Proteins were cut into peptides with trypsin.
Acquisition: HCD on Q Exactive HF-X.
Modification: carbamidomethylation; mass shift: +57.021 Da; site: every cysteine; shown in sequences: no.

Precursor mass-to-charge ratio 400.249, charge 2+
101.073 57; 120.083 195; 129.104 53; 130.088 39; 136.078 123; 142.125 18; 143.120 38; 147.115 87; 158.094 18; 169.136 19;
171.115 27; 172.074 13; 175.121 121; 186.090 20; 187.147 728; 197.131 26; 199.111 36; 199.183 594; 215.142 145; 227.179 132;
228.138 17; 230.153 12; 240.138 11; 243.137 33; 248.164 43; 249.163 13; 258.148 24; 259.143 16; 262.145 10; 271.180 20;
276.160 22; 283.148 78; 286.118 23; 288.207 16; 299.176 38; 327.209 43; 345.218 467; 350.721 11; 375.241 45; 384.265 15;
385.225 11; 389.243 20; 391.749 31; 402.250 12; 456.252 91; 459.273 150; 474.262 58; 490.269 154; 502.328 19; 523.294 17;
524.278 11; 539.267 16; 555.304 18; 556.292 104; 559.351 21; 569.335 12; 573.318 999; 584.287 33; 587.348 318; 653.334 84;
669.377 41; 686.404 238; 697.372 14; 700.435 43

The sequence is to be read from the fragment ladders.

For precursor m/z 400.249 and charge 2+: neutral mass 798.483 Da.

y series | from C-terminus | start H2O + H+ (19.018):
y1 175.121: +156.103 = R
y2 288.207: +113.086 = L/I
y3 402.250: +114.043 = N
y4 459.273: +57.023 = G
y5 573.318: +114.045 = N
y6 686.404: +113.086 = L/I
The last y ion falls 113.09 short of MH+, which corresponds to L/I

The match is the peptide LLNGNLR. Its calculated mass is 798.471 Da. Note that the steps do not separate L from I.

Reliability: 0.99
Labelled peaks:
  175.12 y_1
  288.21 y_2
  402.25 y_3
  459.27 y_4
  573.32 y_5
  686.40 y_6
  227.18 b_2
  158.09 y_1-NH3
  271.18 y_2-NH3
  385.23 y_3-NH3
  556.29 y_5-NH3
  669.38 y_6-NH3
  199.18 a_2
  172.07 int. NG
  228.14 int. LN
  286.12 int. NGN
Further peaks fit a co-eluting peptide: TLLEPTK [z=2] - y_1 147.12, b_2 215.14, y_2 248.16, y_3 345.22, y_4 474.26, y_5 587.35, y_6 700.44